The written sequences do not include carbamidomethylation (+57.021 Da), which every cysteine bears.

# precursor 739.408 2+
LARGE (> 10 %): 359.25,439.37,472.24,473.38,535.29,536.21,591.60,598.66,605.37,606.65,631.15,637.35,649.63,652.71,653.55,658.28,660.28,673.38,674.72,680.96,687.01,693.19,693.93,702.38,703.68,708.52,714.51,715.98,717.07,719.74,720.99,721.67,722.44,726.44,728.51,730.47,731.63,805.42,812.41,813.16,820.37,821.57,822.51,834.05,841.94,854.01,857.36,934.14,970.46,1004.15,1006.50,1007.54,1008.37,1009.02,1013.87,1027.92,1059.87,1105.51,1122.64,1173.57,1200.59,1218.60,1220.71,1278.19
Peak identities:
y3: 359.25
y7: 673.38
y8: 820.37
y9: 1006.50
y10: 1105.51
y11: 1220.71
b6: 658.28
b7: 805.42
b12: 1218.60
b12-H2O: 1200.59
b5 or y4: 472.24
precursor-H2O++: 730.47
Peptide call: VTGDVWFGSGIVLK
ID confidence: 99%
Molecular formula: C70H108N16O19
Theoretical neutral mass: 1476.7977 Da
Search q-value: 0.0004
Order not fixed by the main ion series: V1-G3, G8-I11, L13-K14

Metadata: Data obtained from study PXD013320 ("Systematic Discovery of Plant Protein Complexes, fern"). Source species: Ceratopteris richardii. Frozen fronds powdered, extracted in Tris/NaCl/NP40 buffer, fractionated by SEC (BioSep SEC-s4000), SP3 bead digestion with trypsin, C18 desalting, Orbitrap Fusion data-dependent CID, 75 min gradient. Sample conditions: run type: fraction series; material: frond extract; extract: native extract, size exclusion chromatography. Cleaved with trypsin. The experiment used Orbitrap Fusion as its mass spectrometer. Fragment tolerance: 0.5 m/z.